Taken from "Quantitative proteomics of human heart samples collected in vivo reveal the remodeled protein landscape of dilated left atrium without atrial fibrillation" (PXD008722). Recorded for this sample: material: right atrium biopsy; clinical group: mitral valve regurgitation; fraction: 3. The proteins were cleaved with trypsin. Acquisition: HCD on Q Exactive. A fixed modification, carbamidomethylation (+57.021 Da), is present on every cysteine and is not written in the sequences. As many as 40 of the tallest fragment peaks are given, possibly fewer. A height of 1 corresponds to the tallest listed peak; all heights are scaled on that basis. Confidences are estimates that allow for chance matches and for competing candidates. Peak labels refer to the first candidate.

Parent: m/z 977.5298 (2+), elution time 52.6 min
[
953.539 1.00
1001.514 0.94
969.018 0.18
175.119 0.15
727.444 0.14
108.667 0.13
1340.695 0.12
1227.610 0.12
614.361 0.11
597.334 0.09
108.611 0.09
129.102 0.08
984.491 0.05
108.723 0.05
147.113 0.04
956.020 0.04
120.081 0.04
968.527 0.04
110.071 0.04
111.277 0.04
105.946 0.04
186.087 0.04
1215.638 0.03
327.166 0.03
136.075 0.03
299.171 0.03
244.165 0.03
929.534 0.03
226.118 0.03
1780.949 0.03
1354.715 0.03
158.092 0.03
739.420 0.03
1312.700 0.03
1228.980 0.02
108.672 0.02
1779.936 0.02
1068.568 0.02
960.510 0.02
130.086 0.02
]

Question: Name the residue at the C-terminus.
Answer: Arginine, symbol R.

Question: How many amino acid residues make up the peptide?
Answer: Residues: 17.

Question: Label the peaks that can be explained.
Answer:
120.08 → immonium F
158.09 → a2
175.12 → y1
186.09 → b2
226.12 → internal PQ
299.17 → b3
327.17 → internal PQT
597.33 → y5-NH3
614.36 → y5
727.44 → y6
739.42 → b7
953.54 → y8
968.53 → p-H2O²⁺
969.02 → p-NH3²⁺
984.49 → b9-NH3
1001.51 → b9
1068.57 → y9
1215.64 → y10
1227.61 → b11
1312.70 → a12
1340.70 → b12
1354.72 → y11-NH3
1779.94 → b16
1780.95 → b16 13C

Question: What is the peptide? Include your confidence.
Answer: NALNGIRFDPEIPQTLR, almost certain, 99%

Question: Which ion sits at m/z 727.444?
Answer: For m/z 727.444, the assignment is y6: the last 6 residues (IPQTLR), charge 1+.

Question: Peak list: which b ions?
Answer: b2, b3, b7, b9, b11, b12 and b16.

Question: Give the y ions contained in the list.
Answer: y1, y5, y6, y8, y9 and y10.